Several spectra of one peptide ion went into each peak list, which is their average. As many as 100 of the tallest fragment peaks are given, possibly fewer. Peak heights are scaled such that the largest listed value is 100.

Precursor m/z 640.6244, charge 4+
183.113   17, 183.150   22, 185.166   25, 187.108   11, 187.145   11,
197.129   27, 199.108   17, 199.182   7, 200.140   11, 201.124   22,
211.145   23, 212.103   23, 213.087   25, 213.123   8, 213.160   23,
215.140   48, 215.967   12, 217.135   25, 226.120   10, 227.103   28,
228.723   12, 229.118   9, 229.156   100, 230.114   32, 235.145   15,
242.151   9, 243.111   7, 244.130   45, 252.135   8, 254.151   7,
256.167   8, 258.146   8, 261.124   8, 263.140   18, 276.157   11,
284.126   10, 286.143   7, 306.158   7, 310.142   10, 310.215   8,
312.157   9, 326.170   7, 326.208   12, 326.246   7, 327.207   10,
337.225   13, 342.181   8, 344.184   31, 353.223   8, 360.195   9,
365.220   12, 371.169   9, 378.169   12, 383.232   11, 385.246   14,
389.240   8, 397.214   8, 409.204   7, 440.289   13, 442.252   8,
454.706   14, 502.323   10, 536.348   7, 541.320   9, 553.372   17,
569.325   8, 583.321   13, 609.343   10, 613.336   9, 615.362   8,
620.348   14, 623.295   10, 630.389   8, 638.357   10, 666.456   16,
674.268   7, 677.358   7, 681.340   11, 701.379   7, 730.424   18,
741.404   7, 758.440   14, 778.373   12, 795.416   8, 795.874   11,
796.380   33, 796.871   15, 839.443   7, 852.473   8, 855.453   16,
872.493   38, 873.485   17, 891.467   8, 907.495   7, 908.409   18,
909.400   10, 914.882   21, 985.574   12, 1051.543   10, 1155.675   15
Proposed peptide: VLINLLPNTPETVGIINQQLLEK (very high)
Formula: C116H199N29O35
Calculated mass: 2558.4683 Da
Intensity explained: 19%
Annotated peaks: a2 at 185.17 | b2 at 213.16 | y2-H2O at 258.15 | y2 at 276.16 | b3 at 326.25 | y3 at 389.24 | b4 at 440.29 | y4 at 502.32 | b5-NH3 at 536.35 | y9-NH3²⁺ at 541.32 | b5 at 553.37 | y5 at 630.39 | b6 at 666.46 | y6-NH3 at 741.40 | y6 at 758.44 | y7-NH3 at 855.45 | y7 at 872.49 | y7+i at 873.49 | y8 at 985.57 | y10 at 1155.68

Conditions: Sample organism: Escherichia coli. Note that fragmentation was by HCD.